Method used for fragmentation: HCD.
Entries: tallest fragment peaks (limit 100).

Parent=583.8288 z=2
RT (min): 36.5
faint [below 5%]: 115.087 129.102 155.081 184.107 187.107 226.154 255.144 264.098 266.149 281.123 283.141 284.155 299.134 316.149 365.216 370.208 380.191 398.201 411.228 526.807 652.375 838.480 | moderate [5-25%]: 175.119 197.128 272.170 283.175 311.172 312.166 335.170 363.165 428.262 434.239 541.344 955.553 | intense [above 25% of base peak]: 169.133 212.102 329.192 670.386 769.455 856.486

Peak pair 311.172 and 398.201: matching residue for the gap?
That is a gap of 87.029, so it matches serine (S) (residue mass 87.032).

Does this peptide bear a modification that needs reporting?
Negative.

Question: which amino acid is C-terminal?
Arginine [R].

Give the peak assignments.
- 175.119: y1+
- 272.170: y2+
- 329.192: y3+
- 428.262: y4+
- 541.344: y5+
- 670.386: y6+
- 769.455: y7+
- 856.486: y8+
- 955.553: y9+
- 526.807: y10++
- 212.102: b3+
- 311.172: b4+
- 398.201: b5+
- 255.144: y2-NH3+
- 312.166: y3-NH3+
- 652.375: y6-H2O+
- 380.191: b5-H2O+
- 184.107: a3+
- 283.175: a4+
- 370.208: a5+
- 155.081: int. GP
- 169.133: int. PV-CO
- 187.107: int. VS
- 197.128: int. PV
- 316.149: int. SVE

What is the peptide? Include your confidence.
GGPVSVELVGPR
How sure: 0.99

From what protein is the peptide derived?
Immunoglobulin superfamily member 8 (IGSF8, Q969P0), residues 514 to 525.